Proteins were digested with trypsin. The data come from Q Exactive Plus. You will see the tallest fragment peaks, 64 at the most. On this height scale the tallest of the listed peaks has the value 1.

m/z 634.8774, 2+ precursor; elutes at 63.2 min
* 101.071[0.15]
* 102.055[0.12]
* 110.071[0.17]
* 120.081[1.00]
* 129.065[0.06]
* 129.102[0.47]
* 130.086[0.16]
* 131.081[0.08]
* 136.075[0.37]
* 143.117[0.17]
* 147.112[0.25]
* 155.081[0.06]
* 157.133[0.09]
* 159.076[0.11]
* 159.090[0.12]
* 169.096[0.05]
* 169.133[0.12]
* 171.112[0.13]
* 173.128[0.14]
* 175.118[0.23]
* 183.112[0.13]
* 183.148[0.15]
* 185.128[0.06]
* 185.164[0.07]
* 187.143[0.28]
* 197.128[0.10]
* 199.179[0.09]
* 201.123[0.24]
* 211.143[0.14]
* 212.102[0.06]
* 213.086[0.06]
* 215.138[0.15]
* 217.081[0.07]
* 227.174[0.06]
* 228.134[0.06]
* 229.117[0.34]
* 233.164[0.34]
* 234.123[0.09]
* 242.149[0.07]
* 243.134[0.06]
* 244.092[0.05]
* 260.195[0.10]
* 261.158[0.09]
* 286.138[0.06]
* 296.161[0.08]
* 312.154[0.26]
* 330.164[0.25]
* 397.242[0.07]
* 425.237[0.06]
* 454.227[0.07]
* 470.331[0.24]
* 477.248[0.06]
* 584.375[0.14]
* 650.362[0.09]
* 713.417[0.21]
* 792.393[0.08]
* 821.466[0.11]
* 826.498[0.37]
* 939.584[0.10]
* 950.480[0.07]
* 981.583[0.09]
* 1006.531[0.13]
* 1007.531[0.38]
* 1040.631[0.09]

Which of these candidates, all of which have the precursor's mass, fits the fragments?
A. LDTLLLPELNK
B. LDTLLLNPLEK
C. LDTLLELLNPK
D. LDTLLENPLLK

(D)
b and y ions matched in the spectrum: 8 for A, 7 for B, 8 for C and 10 for D.

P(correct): 99%
Annotation: 102.055 is imm E, 129.102 is y1-H2O+, 130.086 is y1-NH3+, 147.112 is y1+, 201.123 is a2+, 229.117 is b2+, 260.195 is y2+, 312.154 is b3-H2O+, 330.164 is b3+, 425.237 is b4-H2O+, 454.227 is internal LENP, 470.331 is y4+, 584.375 is y5+, 713.417 is y6+, 826.498 is y7+, 939.584 is y8+, 1040.631 is y9+